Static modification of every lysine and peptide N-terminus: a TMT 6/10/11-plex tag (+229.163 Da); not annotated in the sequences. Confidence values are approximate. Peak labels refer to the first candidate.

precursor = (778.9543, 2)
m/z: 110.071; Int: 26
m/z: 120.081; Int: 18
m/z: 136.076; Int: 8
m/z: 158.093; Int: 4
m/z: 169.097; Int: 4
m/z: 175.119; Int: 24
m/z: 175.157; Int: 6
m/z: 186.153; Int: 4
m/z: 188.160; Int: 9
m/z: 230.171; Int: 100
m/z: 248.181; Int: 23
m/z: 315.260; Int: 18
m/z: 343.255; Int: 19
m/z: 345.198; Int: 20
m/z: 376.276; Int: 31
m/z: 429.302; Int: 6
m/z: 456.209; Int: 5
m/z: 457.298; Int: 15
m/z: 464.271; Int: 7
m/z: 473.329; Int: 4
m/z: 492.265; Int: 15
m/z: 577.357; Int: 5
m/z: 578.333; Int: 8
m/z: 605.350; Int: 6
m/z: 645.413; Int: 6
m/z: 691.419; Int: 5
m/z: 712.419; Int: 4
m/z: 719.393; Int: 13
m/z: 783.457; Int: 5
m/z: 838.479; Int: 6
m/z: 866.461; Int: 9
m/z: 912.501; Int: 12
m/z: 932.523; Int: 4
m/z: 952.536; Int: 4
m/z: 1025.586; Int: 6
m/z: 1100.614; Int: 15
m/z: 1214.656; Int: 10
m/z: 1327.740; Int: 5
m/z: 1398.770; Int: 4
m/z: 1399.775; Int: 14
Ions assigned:
* 230.171 = intact tag
* 175.119 = y1
* 343.255 = b1
* 315.260 = a1
* 457.298 = b2
* 1100.614 = y10
* 912.501 = b7
* 1214.656 = y11
* 429.302 = a2
* 645.413 = y5
* 1025.586 = b8
* 783.457 = b6
* 456.209 = internal-PASAE
* 932.523 = y8
* 158.093 = y1-NH3
* 712.419 = b5
Peptide call: LNPASAEIMLLR
ID confidence: confident, 99%
Runners-up: none close
Error: -1.2 ppm
Cleavages seen: 8 of 11
Species: Homo sapiens
Residues the ladder does not order: P3-A4, M9-L11
Apparently also in the isolation window: DFINFISDK/2 at m/z 778.94, with y1 376.276, b2 492.265, y3 578.333, b3 605.350, y4 691.419, b4 719.393, b5 866.461, y6 952.536

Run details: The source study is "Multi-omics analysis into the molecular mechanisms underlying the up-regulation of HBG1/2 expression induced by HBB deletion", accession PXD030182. The sample is from Homo sapiens. The study asks how homozygous knockout of HBB in the human erythroid progenitor cell line HUDEP2 leads to up-regulation of HBG1/2 (fetal globin). Wild-type and HBB-knockout cells (three biological replicates each) were compared by ATAC-seq, RNA-seq, TMT-labelled proteomics and TiO2-enriched phosphoproteomics. The protein sample was treated with trypsin for digestion. Acquisition: HCD on LTQ Orbitrap.